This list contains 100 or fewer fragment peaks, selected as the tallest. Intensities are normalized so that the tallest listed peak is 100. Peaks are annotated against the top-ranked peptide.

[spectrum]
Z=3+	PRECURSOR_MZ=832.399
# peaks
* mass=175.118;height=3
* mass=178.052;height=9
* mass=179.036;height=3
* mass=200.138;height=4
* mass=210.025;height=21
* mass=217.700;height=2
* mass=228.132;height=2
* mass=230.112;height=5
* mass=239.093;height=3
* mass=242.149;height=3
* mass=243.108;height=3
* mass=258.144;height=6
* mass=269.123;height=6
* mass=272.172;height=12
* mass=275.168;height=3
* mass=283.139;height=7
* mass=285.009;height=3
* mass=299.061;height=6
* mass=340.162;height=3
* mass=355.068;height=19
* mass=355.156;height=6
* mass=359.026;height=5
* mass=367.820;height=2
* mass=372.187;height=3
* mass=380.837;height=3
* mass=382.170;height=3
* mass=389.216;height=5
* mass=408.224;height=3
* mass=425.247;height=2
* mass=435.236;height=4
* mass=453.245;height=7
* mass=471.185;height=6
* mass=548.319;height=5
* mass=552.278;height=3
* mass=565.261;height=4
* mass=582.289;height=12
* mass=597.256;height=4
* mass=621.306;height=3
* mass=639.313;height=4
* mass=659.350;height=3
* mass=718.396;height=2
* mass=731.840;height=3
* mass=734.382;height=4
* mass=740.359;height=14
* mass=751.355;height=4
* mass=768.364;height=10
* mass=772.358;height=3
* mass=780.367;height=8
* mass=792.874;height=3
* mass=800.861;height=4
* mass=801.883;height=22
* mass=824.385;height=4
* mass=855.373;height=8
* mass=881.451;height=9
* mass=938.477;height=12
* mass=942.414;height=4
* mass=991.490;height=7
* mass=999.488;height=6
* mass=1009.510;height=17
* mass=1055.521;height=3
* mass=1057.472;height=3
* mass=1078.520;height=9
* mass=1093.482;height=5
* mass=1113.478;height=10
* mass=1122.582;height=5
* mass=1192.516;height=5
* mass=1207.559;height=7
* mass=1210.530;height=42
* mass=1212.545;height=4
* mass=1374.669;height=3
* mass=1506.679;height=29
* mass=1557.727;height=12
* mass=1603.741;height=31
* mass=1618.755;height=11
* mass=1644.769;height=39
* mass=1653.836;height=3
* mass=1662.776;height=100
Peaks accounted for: y2 +QK = 275.168 | y3 +N = 389.216 | y4 +Y = 552.278 | y5 +S = 639.313 | y6 +T = 740.359 | y7 +D = 855.373 | y8 +S = 942.414 | y10 +GN = 1113.478 | y11 +P = 1210.530 | y14 +AIY = 1557.727 | y19^2+ = 1078.520 | b3 +PGQ = 283.139 | b4 +G = 340.162 | b5 +L = 453.245 | b6 +E = 582.289 | b7 +W = 768.364 | b8 +I = 881.451 | b9 +G = 938.477 | b10 +A = 1009.510 | b11 +I = 1122.582 | y2-17 = 258.144 | y3-17 = 372.187 | y5-18 = 621.306 | y11-18 = 1192.516 | y11-17^2+ = 597.256 | b5-18 = 435.236 | b6-17 = 565.261 | b10-18 = 991.490 | IGA internal = 242.149 | GQG internal = 243.108 | PGN internal = 269.123 | PGNSD internal = 471.185
Rank 1: PGQGLEWIGAIYPGNSDTSYNQK
P(correct): 99%
Mods: none
Elemental formula: C111H163N29O37
Calculated monoisotopic mass: 2494.1765 Da
Share of listed intensity explained: 37%
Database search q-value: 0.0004
Protein: Immunoglobulin heavy variable V1-5 (Ighv1-5, A0A0A6YWG2)
Taxon: Mus musculus
Precursor neutral mass: 2494.175 Da
Order not fixed by the main ion series: P1-Q3, G14-N15, Q22-K23

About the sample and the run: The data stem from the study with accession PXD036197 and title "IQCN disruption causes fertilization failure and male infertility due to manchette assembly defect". The sample originates from Mus musculus. Experimental condition: strain: C57BL/6J; material: testis; time: 8 weeks of age; extract: calmodulin immunoprecipitation eluate. Cleaved with trypsin. Mass spectrometer: Q Exactive HF. Where isotope peaks gave a fragment's charge, it was converted to its singly charged m/z.